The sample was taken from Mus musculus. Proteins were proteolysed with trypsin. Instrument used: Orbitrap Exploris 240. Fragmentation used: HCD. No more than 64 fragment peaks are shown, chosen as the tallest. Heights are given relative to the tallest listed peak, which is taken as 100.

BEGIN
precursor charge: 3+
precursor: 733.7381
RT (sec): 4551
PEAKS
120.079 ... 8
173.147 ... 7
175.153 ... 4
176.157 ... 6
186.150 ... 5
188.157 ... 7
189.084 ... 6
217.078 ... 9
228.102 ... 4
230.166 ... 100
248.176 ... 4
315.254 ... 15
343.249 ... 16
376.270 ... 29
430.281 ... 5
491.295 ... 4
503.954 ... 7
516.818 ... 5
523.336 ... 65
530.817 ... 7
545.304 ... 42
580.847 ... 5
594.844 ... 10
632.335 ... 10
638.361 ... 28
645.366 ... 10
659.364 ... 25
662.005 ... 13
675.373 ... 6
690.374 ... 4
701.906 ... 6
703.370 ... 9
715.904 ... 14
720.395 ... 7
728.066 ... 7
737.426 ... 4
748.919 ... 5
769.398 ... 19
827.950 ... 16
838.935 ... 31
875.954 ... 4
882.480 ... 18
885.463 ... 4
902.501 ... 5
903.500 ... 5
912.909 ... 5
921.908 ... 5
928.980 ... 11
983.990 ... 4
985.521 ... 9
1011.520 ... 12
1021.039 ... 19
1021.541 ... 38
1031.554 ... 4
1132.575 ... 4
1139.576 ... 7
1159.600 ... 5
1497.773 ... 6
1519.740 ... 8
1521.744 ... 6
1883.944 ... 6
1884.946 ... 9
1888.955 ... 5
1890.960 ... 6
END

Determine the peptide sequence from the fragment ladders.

The neutral mass is 2198.192 Da for the 3+ precursor at m/z 733.7381.

y ions in order from the C-terminus, measured from water plus a proton (19.018):
y1 376.270: +357.252 = K(+229.16)
y2 523.336: +147.066 = F
y3 638.361: +115.025 = D
y4 769.398: +131.037 = M
y5 882.480: +113.082 = L/I
y6 1011.520: +129.040 = E
y7 1139.576: +128.056 = Q
Between the last y ion and the whole peptide (MH+): 1059.62 = a gap that this step does not resolve

From a start of one proton (1.007), the b ions read from the N-terminal end:
b1 343.249: +342.242 = L/I with the terminal +229.16
b2 430.281: +87.032 = S
b3 545.304: +115.023 = D
b4 632.335: +87.031 = S
b5 703.370: +71.035 = A

Across the two ladders, b 703.370 to the complement of y 1139.576: 357.26 = K(+229.16)

Match = [TMT6plex]-LSDSAK[TMT6plex]QELMDFK[TMT6plex], mass (calc.) = 2198.223 Da. Note that the steps do not separate L from I.

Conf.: 99%
Fragment annotation:
immonium F	120.079
whole tag	230.166
a1	315.254
b1	343.249
y1	376.270
b2	430.281
y2	523.336
b6(2+)	530.817
b3	545.304
b7(2+)	594.844
b4	632.335
y3	638.361
b8(2+)	659.364
a5	675.373
b5	703.370
b9(2+)	715.904
prec-NH3(3+)	728.066
y8(2+)	748.919
y4	769.398
y10(2+)	827.950
b11(2+)	838.935
y5	882.480
y11(2+)	885.463
y12(2+)	928.980
y6	1011.520
y7	1139.576